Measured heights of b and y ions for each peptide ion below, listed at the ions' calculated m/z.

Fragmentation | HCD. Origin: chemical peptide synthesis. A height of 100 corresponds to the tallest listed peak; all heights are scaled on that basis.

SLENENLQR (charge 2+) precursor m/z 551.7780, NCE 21
175.119	19	y1
201.123	62	b2
303.178	22	y2
330.166	20	b3
387.199	1	y6 2+
416.262	11	y3
444.209	8	b4
451.720	43	y7 2+
508.262	9	y8 2+
530.305	26	y4
573.251	10	b5
659.347	20	y5
687.294	3	b6
773.390	65	y6
800.378	5	b7
902.433	100	y7
928.437	4	b8

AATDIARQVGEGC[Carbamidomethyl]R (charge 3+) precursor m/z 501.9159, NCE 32
143.081	60	b2
175.119	3	y1
244.129	16	b3
350.193	2	b7 2+
359.156	17	b4
392.171	12	y3
414.222	5	b8 2+
472.240	17	b5
481.235	7	y8 2+
492.267	8	b10 2+
516.754	46	y9 2+
521.214	4	y4
543.277	1	b6
573.296	69	y10 2+
578.235	27	y5
630.809	55	y11 2+
677.304	5	y6
681.333	100	y12 2+
699.378	12	b7
716.852	20	y13 2+
805.362	3	y7
827.437	27	b8

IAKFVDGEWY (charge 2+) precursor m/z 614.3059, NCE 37
182.081	100	y1
185.128	12	b2
313.223	14	b3
368.160	19	y2
460.292	36	b4
559.360	20	b5
674.387	8	b6
731.409	6	b7
860.451	25	b8
1043.483	4	y8

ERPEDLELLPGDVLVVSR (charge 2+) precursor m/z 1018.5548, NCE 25
175.119	12	y1
286.151	17	b2
512.246	14	b4
627.273	100	b5
672.440	93	y6
869.400	16	b7
941.541	59	y9
954.033	73	y17 2+
1095.568	20	b9
1364.669	46	b12
1409.836	91	y13

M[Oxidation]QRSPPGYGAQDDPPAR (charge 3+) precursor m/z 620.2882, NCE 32
172.108	1	y3 2+
175.119	3	y1
220.634	5	y4 2+
246.156	1	y2
260.121	1	b4 2+
276.101	1	b2
278.148	1	y5 2+
308.647	4	b5 2+
343.209	6	y3
357.174	2	b6 2+
385.684	4	b7 2+
399.691	2	y7 2+
432.202	3	b3
435.209	1	y8 2+
440.262	100	y4
463.720	2	y9 2+
467.216	4	b8 2+
495.727	12	b9 2+
519.234	7	b4
531.245	5	b10 2+
545.252	1	y10 2+
555.289	6	y5
595.275	1	b11 2+
616.287	1	b5
622.289	1	y12 2+
670.315	11	y6
670.815	1	y13 2+
710.302	1	b13 2+
713.340	1	b6
770.361	14	b7
792.382	1	y15 2+
798.374	11	y7
807.354	1	b15 2+
856.411	1	y16 2+
869.411	5	y8
926.433	9	y9
933.425	7	b8
990.446	7	b9
1061.483	5	b10
1089.496	1	y10
1146.517	1	y11
1243.570	1	y12
1419.596	1	b13

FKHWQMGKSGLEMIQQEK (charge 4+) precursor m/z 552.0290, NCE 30
147.113	38	y1
276.171	18	b2
323.182	8	y5 2+
388.702	6	y6 2+
404.214	18	y3
413.230	14	b3
434.225	4	b11 3+
477.240	30	b12 3+
520.920	21	b13 3+
532.273	100	y4
599.309	6	b4
643.982	7	y16 3+
643.987	7	b16 3+
645.357	86	y5
650.835	26	b11 2+
715.356	97	b12 2+
727.367	9	b5
739.871	21	y13 2+
776.397	54	y6
780.876	63	b13 2+
837.418	17	b14 2+
858.408	9	b6
905.440	8	y7

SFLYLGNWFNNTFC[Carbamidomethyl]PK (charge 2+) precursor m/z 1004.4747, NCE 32
147.113	7	y1
235.108	99	b2
244.166	45	y2
348.192	100	b3
404.196	42	y3
511.255	15	b4
551.265	14	y4
624.339	4	b5
652.312	16	y5
681.361	1	b6
749.351	2	y12 2+
766.355	16	y6
880.398	30	y7
981.483	2	b8
1027.467	44	y8
1213.546	24	y9
1327.589	14	y10
1384.610	54	y11
1497.694	20	y12
1660.758	5	y13

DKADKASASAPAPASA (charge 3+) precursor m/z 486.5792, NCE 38
177.087	100	y2
244.129	6	b2
315.166	11	b3
345.177	13	y4
473.235	23	b10 2+
513.267	9	y6
521.762	21	b11 2+
557.280	36	b12 2+
558.288	7	b5
605.807	5	b13 2+
629.325	8	b6
787.394	6	b8
874.427	6	b9
945.464	25	b10
1042.516	6	b11
1113.553	14	b12

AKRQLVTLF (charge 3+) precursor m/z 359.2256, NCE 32
166.086	100	y1
299.195	7	b5 2+
348.729	5	b6 2+
356.240	4	b3
399.253	5	b7 2+
484.299	8	b4
597.383	19	b5
696.452	15	b6
797.499	9	b7

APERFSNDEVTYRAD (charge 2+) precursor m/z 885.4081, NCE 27
361.183	9	y3
454.241	14	b4
625.294	9	y5
724.362	14	y6
736.842	48	y12 2+
783.371	49	b13 2+
801.363	17	y13 2+
818.889	77	b14 2+
853.405	86	y7
917.411	100	b8
1046.454	15	b9
1316.575	12	y11

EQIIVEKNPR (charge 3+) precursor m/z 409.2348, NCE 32
136.589	1	y2 2+
175.119	12	y1
257.658	13	y4 2+
258.108	5	b2
272.172	37	y2
322.180	13	y5 2+
371.193	3	b3
371.714	81	y6 2+
386.215	37	y3
428.256	52	y7 2+
484.277	1	b4
484.798	15	y8 2+
514.310	68	y4
548.827	1	y9 2+
643.352	100	y5
742.421	80	y6
855.505	9	y7

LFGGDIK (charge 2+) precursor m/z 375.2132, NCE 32
147.113	56	y1
260.197	79	y2
261.160	12	b2
318.181	2	b3
318.671	3	y6 2+
432.245	11	y4
489.267	100	y5
636.335	90	y6

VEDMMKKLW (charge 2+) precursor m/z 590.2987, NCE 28
205.097	100	y1
229.118	11	b2
318.181	25	y2
344.145	10	b3
418.730	3	y6 2+
431.712	4	b7 2+
446.276	4	y3
476.243	16	y7 2+
540.764	19	y8 2+
705.412	7	y5
836.452	4	y6
862.416	22	b7
951.479	18	y7
975.500	42	b8
1080.522	5	y8

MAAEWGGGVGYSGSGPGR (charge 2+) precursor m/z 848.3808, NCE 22
175.119	3	y1
203.085	11	b2
274.122	17	b3
329.193	8	y3
386.215	12	y4
403.165	36	b4
473.247	7	y5
497.241	3	y11 2+
530.268	13	y6
589.244	27	b5
617.300	23	y7
646.265	14	b6
647.302	26	y14 2+
711.823	12	y15 2+
747.342	20	y16 2+
760.308	10	b8
780.363	15	y8
782.861	6	y17 2+
837.385	92	y9
859.377	32	b9
916.398	9	b10
936.453	13	y10
993.475	38	y11
1050.496	33	y12
1079.462	7	b11
1107.518	100	y13
1166.494	2	b12
1293.597	57	y14
1310.547	4	b14
1367.568	3	b15
1422.640	8	y15
1493.677	2	y16